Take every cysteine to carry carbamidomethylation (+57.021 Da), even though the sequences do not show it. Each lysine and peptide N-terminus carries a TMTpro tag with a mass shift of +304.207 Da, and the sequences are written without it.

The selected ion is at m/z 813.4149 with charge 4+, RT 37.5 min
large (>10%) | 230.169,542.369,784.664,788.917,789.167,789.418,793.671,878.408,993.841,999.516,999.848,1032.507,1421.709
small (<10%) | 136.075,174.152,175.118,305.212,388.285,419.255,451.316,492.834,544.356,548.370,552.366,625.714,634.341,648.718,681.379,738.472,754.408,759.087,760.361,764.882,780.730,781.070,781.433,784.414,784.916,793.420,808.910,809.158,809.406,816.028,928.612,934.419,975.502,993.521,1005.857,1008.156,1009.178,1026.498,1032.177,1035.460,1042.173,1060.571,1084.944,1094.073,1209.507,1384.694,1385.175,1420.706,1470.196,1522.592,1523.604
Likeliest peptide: NSQEDSEDS(ph)EDKDVKTK
Certainty: high, 85%
Also possible: NSQEDS(ph)EDSEDKDVKTK - very low, 10%
Mods: phosphorylation on S9
Molecular formula: C108[13C]28H225N26[15N]8O53P
Calculated monoisotopic mass: 3249.6396 Da
Mass error: -2.8 ppm
Bond coverage: 10 of 16
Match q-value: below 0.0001
Residues the ladder does not order: S2-Q3, E4-D5, S6-D8, E10-D11, K12-D13
Assignments for the leading candidate:
451.316	y1
552.366	y2
492.834	y3 2+
542.369	y4 2+
816.028	y6 2+
544.356	y6 3+
625.714	y8 3+
681.379	y9 3+
419.255	b1
634.341	b3
878.408	b5
1209.507	b8
1522.592	b11-H3PO4
1035.460	b13-H3PO4 2+
788.917	prec-H3PO4 4+
808.910	prec-H2O 4+
809.158	prec-NH3 4+
305.212	intact tag
789.167	prec-H3PO4 4+ isotope
789.418	prec-H3PO4 4+ 2nd isotope
809.406	prec-NH3 4+ isotope
1523.604	b11-H3PO4 isotope

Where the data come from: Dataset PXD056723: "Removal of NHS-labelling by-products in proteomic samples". The study covers Homo sapiens and Bos taurus. Experimental condition: strain: Expi293; material: cell line tryptic peptides; treatment: pooled quench conditions; extract: phosphopeptide enriched (Zr IMAC); pooled channels: Tris, hydroxylamine, methylamine quench. Protein cleavage by trypsin. Note that the data were acquired on Orbitrap Ascend with HCD fragmentation.